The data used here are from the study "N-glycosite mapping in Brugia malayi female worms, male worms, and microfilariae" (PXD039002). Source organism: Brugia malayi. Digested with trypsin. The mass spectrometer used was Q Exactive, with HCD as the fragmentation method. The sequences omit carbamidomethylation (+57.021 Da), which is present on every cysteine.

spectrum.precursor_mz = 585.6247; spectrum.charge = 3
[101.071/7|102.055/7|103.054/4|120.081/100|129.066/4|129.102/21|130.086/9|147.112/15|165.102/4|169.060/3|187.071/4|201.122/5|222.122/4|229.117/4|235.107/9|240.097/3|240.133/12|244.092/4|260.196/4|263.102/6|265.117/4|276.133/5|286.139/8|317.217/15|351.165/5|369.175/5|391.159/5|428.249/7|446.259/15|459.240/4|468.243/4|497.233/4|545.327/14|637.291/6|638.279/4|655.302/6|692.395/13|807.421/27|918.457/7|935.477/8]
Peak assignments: y1 +K 147.112 | y2 +L 260.196 | y3 +G 317.217 | y4 +E 446.259 | y5 +V 545.327 | y6 +F 692.395 | y7 +D 807.421 | y8 +Q 935.477 | y8^2+ 468.243 | b11^2+ 655.302 | y1-18 129.102 | y1-17 130.086 | y4-18 428.249 | y8-17 918.457 | y8-18^2+ 459.240 | b2-18 240.133 | b3-18 369.175 | b4-18 497.233 | a1 102.055 | EG-18 internal 169.060 | EG internal 187.071 | VE-28 internal 201.122 | VE internal 229.117 | DF-28 internal 235.107 | QD internal 244.092 | DF internal 263.102 | FQ internal 276.133 | VEG internal 286.139 | FQD internal 391.159 | imm Q 101.071 | imm F 120.081
Candidate sequences:
1) EKEQGTFQDFVEGLK - 99%
Modifications: none
Mass error: -0.0 ppm
Bonds covered: 8 of 14
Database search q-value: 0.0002
Taxon: Brugia malayi
Measured neutral mass: 1753.852 Da